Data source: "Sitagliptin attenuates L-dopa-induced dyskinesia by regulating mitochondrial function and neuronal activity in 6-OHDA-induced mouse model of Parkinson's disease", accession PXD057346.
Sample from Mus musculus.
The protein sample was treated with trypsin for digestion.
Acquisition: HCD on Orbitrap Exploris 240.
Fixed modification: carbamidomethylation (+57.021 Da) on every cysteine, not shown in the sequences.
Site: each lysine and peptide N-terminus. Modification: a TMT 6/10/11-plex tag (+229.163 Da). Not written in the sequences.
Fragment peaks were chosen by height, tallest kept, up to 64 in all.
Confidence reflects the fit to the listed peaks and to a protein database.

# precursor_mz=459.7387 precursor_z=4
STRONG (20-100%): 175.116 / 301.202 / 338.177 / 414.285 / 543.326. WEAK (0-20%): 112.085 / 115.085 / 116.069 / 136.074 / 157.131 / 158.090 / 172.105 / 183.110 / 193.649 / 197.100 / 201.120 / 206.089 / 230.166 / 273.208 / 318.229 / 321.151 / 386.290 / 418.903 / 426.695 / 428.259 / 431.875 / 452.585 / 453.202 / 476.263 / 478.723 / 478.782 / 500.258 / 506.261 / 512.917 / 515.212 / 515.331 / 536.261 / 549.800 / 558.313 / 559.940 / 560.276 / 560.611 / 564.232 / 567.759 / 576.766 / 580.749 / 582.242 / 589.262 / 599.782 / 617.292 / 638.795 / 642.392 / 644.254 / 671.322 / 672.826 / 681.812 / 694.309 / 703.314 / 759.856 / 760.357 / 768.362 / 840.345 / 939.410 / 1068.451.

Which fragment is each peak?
[(175.116, "y1 +R"), (338.177, "y2 +Y"), (453.202, "y3 +D"), (582.242, "y4 +E"), (426.695, "y6^2+ +NR"), (431.875, "y10^3+"), (301.202, "b1 +A"), (414.285, "b2 +I"), (543.326, "b3 +E"), (642.392, "b4 +V"), (428.259, "b6^2+ +GR"), (549.800, "b8^2+ +EN"), (418.903, "b9^3+ +R"), (500.258, "b11^3+ +ED"), (158.090, "y1-NH3"), (321.151, "y2-NH3"), (564.232, "y4-H2O"), (589.262, "y9-NH3^2+"), (638.795, "y10-NH3^2+"), (703.314, "y11-NH3^2+"), (759.856, "y12-NH3^2+"), (273.208, "a1"), (386.290, "a2"), (515.331, "a3"), (515.212, "internal NRED"), (112.085, "imm. R-NH3"), (136.074, "imm. Y"), (230.166, "intact tag"), (760.357, "y12-NH3^2+ isotope")]

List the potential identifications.
AIEVGRENREDYR, 99%

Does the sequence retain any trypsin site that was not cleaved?
2, namely after R6 and R9.

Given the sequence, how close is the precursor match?
m/z calculated: 459.7445. Resulting error: -12.6 ppm.

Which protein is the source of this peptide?
Stress-induced-phosphoprotein 1 (Stip1, Q60864), residues 285 to 297.